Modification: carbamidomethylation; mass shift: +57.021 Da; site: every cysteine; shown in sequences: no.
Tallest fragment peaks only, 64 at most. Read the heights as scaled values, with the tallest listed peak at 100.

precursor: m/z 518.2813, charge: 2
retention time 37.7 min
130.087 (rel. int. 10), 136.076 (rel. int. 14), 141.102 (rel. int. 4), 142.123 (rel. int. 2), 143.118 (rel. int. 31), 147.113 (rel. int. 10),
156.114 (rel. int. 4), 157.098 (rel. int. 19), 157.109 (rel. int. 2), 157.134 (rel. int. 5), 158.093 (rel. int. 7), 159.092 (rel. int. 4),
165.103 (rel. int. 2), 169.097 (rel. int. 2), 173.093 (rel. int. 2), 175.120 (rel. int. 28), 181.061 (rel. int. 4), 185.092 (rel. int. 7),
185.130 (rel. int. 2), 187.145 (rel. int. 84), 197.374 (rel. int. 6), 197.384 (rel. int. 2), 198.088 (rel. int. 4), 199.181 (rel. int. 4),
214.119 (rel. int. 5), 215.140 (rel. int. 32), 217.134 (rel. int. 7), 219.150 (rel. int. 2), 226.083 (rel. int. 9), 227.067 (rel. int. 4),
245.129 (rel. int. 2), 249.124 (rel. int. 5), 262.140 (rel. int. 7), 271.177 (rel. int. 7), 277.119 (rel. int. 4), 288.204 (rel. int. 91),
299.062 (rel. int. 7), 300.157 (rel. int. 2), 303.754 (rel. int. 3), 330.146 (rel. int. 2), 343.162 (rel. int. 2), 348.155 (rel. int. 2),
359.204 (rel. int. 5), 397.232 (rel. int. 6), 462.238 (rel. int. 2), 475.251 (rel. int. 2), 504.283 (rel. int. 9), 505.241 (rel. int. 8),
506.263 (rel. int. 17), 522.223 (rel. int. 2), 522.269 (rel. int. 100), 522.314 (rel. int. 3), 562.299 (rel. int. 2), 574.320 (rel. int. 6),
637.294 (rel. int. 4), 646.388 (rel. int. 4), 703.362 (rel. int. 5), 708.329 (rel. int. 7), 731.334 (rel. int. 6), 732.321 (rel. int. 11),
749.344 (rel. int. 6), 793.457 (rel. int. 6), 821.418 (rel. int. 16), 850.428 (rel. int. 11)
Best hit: TLLADPSYR (prob. 99%)
Mods: none; Chemical formula: C46H74N12O15; Theoretical neutral mass: 1034.5397 Da; Explained intensity: 46%; Species: Equus caballus; Observed mass: 1034.548 Da; Stretches of unproven order: T1-L2, P6-Y8
Peak labels: 522.269 y_4; 187.145 a_2; 215.140 b_2; 175.120 y_1; 821.418 y_7; 136.076 imm. Y; 505.241 y_4-NH3; 708.329 y_6; 158.093 y_1-NH3; 157.134 internal-LA-CO; 637.294 y_5; 185.130 internal-LA; 300.157 internal-LAD; 157.109 y_1-H2O; 330.146 internal-PSY-H2O; 348.155 internal-PSY
Apparently also in the isolation window: SPFEVNVDK, charge 2, m/z 517.76; its peaks: 147.113 y_1; 185.092 b_2; 262.140 y_2; 475.251 y_4; 574.320 y_5; 703.362 y_6; 850.428 y_7

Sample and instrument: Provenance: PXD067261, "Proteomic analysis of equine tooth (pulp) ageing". The sample material stems from Equus caballus. Sample details: material: dental pulp of cheek tooth; extract: guanidine hydrochloride extract. The proteins were cleaved with trypsin. MS/MS acquired on Q Exactive HF.